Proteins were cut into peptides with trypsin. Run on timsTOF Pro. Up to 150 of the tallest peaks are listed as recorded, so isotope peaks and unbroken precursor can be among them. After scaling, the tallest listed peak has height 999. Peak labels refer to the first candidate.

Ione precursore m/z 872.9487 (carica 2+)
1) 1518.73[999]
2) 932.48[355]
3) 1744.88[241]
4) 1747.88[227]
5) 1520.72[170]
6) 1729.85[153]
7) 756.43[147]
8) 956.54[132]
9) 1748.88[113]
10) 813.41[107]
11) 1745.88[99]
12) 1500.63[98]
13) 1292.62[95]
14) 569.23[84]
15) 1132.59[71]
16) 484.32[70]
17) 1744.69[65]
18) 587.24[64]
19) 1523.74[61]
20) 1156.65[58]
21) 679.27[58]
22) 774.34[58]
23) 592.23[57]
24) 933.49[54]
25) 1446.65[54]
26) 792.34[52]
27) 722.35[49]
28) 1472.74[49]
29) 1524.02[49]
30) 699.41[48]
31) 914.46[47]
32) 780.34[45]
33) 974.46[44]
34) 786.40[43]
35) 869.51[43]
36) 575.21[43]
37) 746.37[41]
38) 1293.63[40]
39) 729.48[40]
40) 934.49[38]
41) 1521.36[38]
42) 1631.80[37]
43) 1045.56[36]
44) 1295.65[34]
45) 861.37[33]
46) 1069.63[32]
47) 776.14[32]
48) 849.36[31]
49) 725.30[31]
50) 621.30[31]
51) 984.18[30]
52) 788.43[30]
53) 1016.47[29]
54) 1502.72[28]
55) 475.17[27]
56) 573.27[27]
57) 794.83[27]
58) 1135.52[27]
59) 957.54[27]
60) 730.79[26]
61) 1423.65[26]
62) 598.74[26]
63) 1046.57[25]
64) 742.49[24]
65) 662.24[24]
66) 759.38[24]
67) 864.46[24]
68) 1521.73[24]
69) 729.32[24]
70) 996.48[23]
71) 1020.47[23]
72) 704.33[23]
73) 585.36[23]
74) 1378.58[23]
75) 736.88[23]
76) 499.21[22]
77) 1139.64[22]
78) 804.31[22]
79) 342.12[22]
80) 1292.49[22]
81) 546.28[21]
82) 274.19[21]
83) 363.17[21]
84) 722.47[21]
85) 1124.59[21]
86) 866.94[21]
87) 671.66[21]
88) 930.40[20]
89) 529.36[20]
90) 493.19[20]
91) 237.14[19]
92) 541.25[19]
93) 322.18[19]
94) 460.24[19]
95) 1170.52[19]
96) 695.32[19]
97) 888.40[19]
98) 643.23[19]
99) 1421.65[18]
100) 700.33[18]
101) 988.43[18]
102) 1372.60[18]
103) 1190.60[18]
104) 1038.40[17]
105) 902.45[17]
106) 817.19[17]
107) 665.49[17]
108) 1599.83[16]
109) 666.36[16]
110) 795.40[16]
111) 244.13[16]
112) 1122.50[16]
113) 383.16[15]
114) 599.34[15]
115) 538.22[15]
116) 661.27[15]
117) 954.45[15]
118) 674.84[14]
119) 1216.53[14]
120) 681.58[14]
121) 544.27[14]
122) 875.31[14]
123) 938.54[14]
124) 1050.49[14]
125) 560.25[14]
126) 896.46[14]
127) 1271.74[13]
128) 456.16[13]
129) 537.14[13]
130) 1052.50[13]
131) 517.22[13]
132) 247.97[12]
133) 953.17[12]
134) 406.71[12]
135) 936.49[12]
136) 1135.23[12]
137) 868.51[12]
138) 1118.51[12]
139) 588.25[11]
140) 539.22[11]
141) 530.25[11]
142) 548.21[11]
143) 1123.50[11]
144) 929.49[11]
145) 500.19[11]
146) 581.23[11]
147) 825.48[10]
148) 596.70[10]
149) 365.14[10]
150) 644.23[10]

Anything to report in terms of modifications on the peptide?
Yes. Modification(s): carbamidomethylation on C5 and carbamidomethylation on C14.

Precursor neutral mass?
By the relation M = (m/z − 1.00728) × 2, M is 1743.883 Da.

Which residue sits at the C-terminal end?
It is lysine (K).

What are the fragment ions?
546.28 y5-H2O | 587.24 internal-PEC[Carbamidomethyl]SL | 588.25 internal-PEC[Carbamidomethyl]SL M+1 | 621.30 y6 | 700.33 b6 | 704.33 y7-H2O | 722.35 y7 | 795.40 b7-H2O | 813.41 b7 | 864.46 p-NH3++ | 914.46 y9-H2O | 932.48 y9 | 1045.56 y10 | 1046.57 y10 M+1 | 1124.59 b10 | 1132.59 y11 | 1292.62 y12 | 1293.63 y12 M+1 | 1421.65 y13 | 1518.73 y14 | 1631.80 y15 | 1744.88 p | 1745.88 p M+1

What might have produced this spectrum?
LLPEC[Carbamidomethyl]SLPLTGSGC[Carbamidomethyl]IK
Estimated confidence: confident

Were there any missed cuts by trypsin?
Zero missed sites.

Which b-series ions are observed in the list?
b6, b7 and b10.

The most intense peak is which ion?
The annotation at m/z 1518.73 is y14, which stands for the last 14 residues (PECSLPLTGSGCIK), charge 1+.